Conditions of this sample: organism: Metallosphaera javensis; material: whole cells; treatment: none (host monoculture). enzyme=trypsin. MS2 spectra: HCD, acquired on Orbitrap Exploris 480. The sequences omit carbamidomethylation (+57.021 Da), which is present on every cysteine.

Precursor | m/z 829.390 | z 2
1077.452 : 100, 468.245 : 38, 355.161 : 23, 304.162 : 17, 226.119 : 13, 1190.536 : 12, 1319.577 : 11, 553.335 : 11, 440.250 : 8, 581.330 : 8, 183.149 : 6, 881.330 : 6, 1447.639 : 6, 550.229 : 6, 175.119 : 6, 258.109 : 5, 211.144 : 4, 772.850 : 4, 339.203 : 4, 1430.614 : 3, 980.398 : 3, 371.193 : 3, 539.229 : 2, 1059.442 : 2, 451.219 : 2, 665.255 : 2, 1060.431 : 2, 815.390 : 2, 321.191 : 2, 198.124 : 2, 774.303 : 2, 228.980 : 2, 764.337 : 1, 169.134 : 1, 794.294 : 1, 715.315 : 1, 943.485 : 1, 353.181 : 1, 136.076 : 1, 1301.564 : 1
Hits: {"LPQEIPVSEDMDER": "99%"}
Mods: none
Molecular formula: C69H112N18O27S
Neutral mass: 1656.765 Da
Residues whose order the peaks leave open: M11-D12
Fragment assignments: y1 at 175.119 | a2 at 183.149 | PQ-CO internal at 198.124 | b2 at 211.144 | PQ internal at 226.119 | QE internal at 258.109 | y2 at 304.162 | b3-H2O at 321.191 | b3 at 339.203 | QEI-H2O internal at 353.181 | PQE internal at 355.161 | QEI internal at 371.193 | a4 at 440.250 | b4-NH3 at 451.219 | b4 at 468.245 | y9++ at 539.229 | y4 at 550.229 | a5 at 553.335 | b5 at 581.330 | y5 at 665.255 | y12-H2O++ at 715.315 | y13-NH3++ at 764.337 | y13++ at 772.850 | y6 at 794.294 | y7 at 881.330 | y8 at 980.398 | y9-H2O at 1059.442 | y9-NH3 at 1060.431 | y9 at 1077.452 | y10 at 1190.536 | y11-H2O at 1301.564 | y11 at 1319.577 | y12-NH3 at 1430.614 | y12 at 1447.639